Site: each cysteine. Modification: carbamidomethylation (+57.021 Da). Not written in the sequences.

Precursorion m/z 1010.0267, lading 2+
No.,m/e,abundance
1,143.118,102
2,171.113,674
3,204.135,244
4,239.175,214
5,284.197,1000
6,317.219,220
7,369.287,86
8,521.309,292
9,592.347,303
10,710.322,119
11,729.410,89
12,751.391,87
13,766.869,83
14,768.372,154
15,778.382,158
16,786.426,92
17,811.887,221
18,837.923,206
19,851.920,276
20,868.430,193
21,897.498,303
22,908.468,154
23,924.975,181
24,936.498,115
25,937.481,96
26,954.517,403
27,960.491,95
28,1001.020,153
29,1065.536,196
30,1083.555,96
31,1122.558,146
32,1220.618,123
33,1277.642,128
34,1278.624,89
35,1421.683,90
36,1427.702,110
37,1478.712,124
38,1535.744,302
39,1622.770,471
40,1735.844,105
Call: VALLSGGGSGHEPAHAGFIGKG, probability 95%
PTMs: none; Theoretical neutral mass: 2018.0334 Da; Precursor error: +2.7 ppm; Share of listed intensity explained: 69%; Bond coverage: 14 of 21; Precursor neutral mass: 2018.039 Da; Residues the ladder does not order: G8-S9, P13-A14, H15-G17, F18-G20, K21-G22
Fragment matches: b3 (284.197), b2 (171.113), y18 (1622.770), y10 (954.517), y17 (1535.744), y5 (521.309), y2 (204.135), y18++ (811.887), b12 (1065.536), y19++ (868.430), y20++ (924.975), y17++ (768.372), b20++ (908.468), precursor-H2O++ (1001.020), y13 (1277.642), y16 (1478.712), y12 (1220.618), b11 (936.498), y19 (1735.844), a2 (143.118), y11 (1083.555), y21++ (960.491), y8 (786.426), y15 (1421.683)

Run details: The specimen is from Homo sapiens. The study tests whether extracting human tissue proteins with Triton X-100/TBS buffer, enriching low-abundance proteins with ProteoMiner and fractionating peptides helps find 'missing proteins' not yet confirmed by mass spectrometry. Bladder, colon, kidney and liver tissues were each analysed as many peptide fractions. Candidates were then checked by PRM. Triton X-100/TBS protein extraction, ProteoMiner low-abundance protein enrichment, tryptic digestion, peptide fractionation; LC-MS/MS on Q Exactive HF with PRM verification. Conditions of this sample: material: liver tissue; method: LC-MS/MS, Q Exactive HF. The peptide ions were fragmented by HCD.